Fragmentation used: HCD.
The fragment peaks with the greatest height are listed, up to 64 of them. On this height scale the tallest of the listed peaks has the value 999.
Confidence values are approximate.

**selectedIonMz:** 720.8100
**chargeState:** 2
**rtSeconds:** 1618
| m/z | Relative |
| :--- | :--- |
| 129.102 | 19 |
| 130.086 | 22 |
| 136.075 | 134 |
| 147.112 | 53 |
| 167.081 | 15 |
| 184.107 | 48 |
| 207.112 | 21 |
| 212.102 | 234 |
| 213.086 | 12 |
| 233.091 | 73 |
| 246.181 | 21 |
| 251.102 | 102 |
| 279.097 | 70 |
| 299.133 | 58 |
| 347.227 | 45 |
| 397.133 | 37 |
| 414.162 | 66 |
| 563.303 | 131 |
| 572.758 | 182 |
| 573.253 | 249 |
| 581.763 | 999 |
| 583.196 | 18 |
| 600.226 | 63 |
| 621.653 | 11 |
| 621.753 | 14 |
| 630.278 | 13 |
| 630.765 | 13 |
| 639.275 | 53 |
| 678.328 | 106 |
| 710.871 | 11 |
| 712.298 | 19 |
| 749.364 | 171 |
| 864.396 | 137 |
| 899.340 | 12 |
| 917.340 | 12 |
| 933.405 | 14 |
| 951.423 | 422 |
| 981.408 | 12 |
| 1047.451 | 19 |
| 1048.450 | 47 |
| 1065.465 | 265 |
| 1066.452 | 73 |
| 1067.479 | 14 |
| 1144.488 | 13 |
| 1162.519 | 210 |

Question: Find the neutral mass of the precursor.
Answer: That works out to 1439.605 Da: (m/z − 1.00728) × 2.

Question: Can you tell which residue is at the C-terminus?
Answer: Lysine, written K.

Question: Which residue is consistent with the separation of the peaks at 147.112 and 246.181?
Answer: Observed difference: 99.069. Matching residue: valine (V). Residue mass: 99.068.

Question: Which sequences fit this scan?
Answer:
* YDPNSDADSETVK, 99%

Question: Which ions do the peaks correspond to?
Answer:
147.11 y1
246.18 y2
347.23 y3
563.30 y5
678.33 y6
749.36 y7
864.40 y8
951.42 y9
1065.47 y10
1162.52 y11
581.76 y11++
639.28 y12++
279.10 b2
129.10 y1-H2O
130.09 y1-NH3
933.41 y9-H2O
1047.45 y10-H2O
572.76 y11-H2O++
573.25 y11-NH3++
630.77 y12-NH3++
251.10 a2
712.30 parent-NH3++
184.11 int(PN-CO)
212.10 int(PN)
213.09 int(DP)
299.13 int(PNS)
414.16 int(DPNS)
600.23 int(PNSDAD)
136.08 immonium Y

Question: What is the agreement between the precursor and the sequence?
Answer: The theoretical m/z is 720.8099, which gives an error of +0.1 ppm.

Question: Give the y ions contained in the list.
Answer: y1, y2, y3, y5, y6, y7, y8, y9, y10, y11 and y12.

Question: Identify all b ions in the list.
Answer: b2.

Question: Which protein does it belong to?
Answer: HAUS augmin-like complex subunit 4 (HAUS4, Q9H6D7), residues 183 to 195.